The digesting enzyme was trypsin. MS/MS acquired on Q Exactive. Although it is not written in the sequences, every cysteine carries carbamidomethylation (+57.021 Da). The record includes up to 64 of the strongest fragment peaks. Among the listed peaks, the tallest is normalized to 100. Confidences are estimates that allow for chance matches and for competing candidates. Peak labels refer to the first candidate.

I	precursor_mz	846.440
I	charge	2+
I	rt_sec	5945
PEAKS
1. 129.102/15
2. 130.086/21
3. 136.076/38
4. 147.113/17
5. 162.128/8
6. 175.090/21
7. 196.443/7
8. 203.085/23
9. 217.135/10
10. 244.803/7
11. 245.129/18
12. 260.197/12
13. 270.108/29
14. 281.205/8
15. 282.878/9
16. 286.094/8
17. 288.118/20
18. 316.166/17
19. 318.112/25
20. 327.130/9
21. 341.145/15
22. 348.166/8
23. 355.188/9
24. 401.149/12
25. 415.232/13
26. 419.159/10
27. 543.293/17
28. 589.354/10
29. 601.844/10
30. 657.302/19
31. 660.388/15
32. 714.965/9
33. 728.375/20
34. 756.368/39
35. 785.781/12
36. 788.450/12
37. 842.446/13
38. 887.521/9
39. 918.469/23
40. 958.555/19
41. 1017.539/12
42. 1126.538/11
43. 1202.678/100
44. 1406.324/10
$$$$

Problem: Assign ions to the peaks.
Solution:
mz,ion
147.113,y1
260.197,y2
589.354,y5
660.388,y6
788.450,y7
887.521,y8
958.555,y9
1202.678,y11
601.844,y11²⁺
203.085,b2
318.112,b3
419.159,b4
129.102,y1-H2O
130.086,y1-NH3
401.149,b4-H2O
175.090,a2
217.135,int(PF-CO)
245.129,int(PF)
270.108,int(ADT-H2O)
288.118,int(ADT)
316.166,int(APF)
415.232,int(PFAV)
543.293,int(PFAVQ)

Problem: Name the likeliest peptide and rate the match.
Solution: {"MADTAPFAVQAEVTLK": "very strong, 99%"}